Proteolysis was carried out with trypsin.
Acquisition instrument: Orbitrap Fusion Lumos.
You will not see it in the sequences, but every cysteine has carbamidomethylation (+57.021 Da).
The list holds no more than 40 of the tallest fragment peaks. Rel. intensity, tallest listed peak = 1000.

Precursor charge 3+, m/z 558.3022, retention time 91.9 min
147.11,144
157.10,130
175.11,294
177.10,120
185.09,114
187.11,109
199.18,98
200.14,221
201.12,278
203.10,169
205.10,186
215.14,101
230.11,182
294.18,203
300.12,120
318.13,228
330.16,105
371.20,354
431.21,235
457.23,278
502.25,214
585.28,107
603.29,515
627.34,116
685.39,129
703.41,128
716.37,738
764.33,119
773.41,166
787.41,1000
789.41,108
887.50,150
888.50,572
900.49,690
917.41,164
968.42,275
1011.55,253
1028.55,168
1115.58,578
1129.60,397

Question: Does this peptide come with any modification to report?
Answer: No modifications to list.

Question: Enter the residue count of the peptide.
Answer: 15 amino acid residues.

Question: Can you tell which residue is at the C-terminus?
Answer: Lysine [K].

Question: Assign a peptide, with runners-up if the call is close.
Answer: TTDLITQLALTMHSK
Match probability: 99%

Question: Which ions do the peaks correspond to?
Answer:
| m/z | ion |
|---|---|
| 147.11 | y1 |
| 175.11 | a2 |
| 177.10 | y3-H2O^2+ |
| 185.09 | b2-H2O |
| 203.10 | b2 |
| 215.14 | int IT |
| 230.11 | int TQ |
| 300.12 | b3-H2O |
| 318.13 | b3 |
| 330.16 | int TDL |
| 371.20 | y3 |
| 431.21 | b4 |
| 502.25 | y4 |
| 585.28 | y5-H2O |
| 603.29 | y5 |
| 716.37 | y6 |
| 773.41 | b7 |
| 787.41 | y7 |
| 900.49 | y8 |
| 1028.55 | y9 |
| 1129.60 | y10 |